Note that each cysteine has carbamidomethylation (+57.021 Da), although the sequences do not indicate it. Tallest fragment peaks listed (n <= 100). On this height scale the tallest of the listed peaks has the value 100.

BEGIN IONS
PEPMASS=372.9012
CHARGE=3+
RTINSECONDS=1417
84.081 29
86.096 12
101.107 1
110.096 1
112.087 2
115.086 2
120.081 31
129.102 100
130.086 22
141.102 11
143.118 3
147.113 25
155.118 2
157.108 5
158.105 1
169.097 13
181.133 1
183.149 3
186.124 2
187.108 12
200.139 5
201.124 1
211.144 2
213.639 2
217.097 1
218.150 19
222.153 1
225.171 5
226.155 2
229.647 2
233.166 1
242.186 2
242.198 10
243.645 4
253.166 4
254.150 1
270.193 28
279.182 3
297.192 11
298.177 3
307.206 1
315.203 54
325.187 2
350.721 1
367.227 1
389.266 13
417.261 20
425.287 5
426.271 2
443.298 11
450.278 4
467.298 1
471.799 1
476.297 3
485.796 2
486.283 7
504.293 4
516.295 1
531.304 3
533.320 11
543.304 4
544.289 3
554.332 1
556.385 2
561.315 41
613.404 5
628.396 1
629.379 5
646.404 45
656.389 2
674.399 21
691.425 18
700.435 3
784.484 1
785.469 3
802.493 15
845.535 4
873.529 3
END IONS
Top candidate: RLFSGLKPAK
Posterior probability: 99%
Molecular formula: C52H89N15O12 | Calculated mass: 1115.6815 Da | Intensity explained: 88% | Cleavages seen: 8 of 9 | Precursor neutral mass: 1115.682 Da
Fragment annotation:
147.11 y1
218.15 y2
315.20 y3
158.11 y3++
443.30 y4
222.15 y4++
556.39 y5
613.40 y6
307.21 y6++
700.44 y7
350.72 y7++
270.19 b2
417.26 b3
504.29 b4
561.32 b5
674.40 b6
802.49 b7
450.28 b8++
485.80 b9++
129.10 y1-H2O
130.09 y1-NH3
200.14 y2-H2O
201.12 y2-NH3
297.19 y3-H2O
298.18 y3-NH3
425.29 y4-H2O
426.27 y4-NH3
213.64 y4-NH3++
253.17 b2-NH3
486.28 b4-H2O
243.65 b4-H2O++
543.30 b5-H2O
544.29 b5-NH3
656.39 b6-H2O
784.48 b7-H2O
785.47 b7-NH3
242.20 a2
389.27 a3
476.30 a4
533.32 a5
646.40 a6
367.23 precursor-NH3+++
141.10 int PA-CO
169.10 int PA
226.16 int KP
242.19 int LK
84.08 imm. K-NH3
86.10 imm. L/I
101.11 imm. K
112.09 imm. R-NH3
120.08 imm. F

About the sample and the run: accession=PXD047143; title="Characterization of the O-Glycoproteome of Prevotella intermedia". The sample derives from Prevotella intermedia ATCC 25611 = DSM 20706. Sample details: strain: ATCC 25611. Digest: trypsin. For these measurements the instrument was Orbitrap Fusion Lumos.